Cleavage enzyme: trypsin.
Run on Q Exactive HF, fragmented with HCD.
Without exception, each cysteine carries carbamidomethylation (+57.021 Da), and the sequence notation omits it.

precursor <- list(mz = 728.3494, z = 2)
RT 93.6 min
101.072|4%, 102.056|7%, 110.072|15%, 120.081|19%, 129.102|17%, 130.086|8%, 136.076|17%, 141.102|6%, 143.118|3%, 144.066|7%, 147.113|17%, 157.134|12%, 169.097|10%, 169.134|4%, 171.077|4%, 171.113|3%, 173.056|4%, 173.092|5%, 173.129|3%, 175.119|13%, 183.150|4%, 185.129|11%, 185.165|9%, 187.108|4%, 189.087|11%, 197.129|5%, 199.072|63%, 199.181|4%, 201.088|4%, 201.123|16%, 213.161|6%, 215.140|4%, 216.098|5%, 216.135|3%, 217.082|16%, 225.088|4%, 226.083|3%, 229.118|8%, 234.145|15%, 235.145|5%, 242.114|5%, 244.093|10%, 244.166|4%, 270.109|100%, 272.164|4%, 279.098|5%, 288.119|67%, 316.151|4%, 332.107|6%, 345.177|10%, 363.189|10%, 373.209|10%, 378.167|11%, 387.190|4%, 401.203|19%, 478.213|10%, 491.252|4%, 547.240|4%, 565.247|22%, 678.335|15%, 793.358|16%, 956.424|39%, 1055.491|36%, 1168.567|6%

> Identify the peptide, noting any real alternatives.
DTAIVYDISDESK (very strong)

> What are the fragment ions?
imm. E at 102.056, y1-H2O at 129.102, y1-NH3 at 130.086, imm. Y at 136.076, y1 at 147.113, int. AI-CO at 157.134, int. TA at 173.092, int. IS-CO at 173.129, int. AI at 185.129, int. IV-CO at 185.165, a2 at 189.087, b2-H2O at 199.072, int. IS at 201.123, int. IV at 213.161, y2-H2O at 216.135, b2 at 217.082, int. DI at 229.118, y2 at 234.145, b3-H2O at 270.109, int. YD at 279.098, b3 at 288.119, int. DIS at 316.151, int. SDE at 332.107, y3-H2O at 345.177, y3 at 363.189, a4 at 373.209, int. VYD at 378.167, b4 at 401.203, y4 at 478.213, int. IVYD at 491.252, y5-H2O at 547.240, y5 at 565.247, y6 at 678.335, y7 at 793.358, y8 at 956.424, y9 at 1055.491, y10 at 1168.567

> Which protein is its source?
Protein DDI1 homolog 1 (ddi-1, Q17569, Caenorhabditis elegans), residues 38 to 50.

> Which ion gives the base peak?
What appears at m/z 270.109 is b3-H2O, namely the first 3 residues (DTA), charge 1+ after loss of water.

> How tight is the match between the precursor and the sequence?
From the calculated m/z, 728.3461, an error of +4.5 ppm follows.